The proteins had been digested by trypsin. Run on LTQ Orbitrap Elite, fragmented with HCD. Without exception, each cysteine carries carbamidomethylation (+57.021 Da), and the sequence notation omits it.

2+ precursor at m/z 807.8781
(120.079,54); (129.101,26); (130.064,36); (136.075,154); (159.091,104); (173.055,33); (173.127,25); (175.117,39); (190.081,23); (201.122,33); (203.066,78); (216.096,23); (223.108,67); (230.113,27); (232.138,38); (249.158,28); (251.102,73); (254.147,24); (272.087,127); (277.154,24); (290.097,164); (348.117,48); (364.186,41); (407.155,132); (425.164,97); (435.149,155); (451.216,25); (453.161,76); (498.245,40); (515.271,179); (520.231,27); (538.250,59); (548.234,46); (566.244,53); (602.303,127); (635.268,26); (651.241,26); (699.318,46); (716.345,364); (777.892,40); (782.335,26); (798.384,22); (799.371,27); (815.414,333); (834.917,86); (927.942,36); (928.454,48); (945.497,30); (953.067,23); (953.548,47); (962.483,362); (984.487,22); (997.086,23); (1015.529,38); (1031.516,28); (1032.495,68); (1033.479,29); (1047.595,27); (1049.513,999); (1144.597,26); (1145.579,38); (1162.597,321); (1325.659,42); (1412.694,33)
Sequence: SDSYLSFVNSPWGR
Confidence in the match: secure
Modified residues: none
Elemental formula: C73H103N19O23
Monoisotopic mass: 1613.7474 Da
Precursor mass error: -3.6 ppm
Matched intensity: 84%
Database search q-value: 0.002
Residues whose order the peaks leave open: S1-D2, P11-W12
Peaks accounted for:
ion	m/z
y1	175.117
y2	232.138
y4	515.271
y5	602.303
y6	716.345
y7	815.414
y8	962.483
y9	1049.513
y10	1162.597
y11	1325.659
y12	1412.694
b2	203.066
b3	290.097
b4	453.161
b5	566.244
y4-NH3	498.245
y6-NH3	699.318
y7-NH3	798.384
y9-NH3	1032.495
y10-H2O	1144.597
y10-NH3	1145.579
b3-H2O	272.087
b4-H2O	435.149
b5-H2O	548.234
b6-H2O	635.268
b7-H2O	782.335
a4	425.164
a5	538.250
p-NH3++	799.371
int(LS-CO)	173.127
int(LS)	201.122
int(SY-CO)	223.108
int(YL-CO)	249.158
int(SY)	251.102
int(YL)	277.154
int(SYL)	364.186
int(SYLS)	451.216
imm. F	120.079
imm. Y	136.075
imm. W	159.091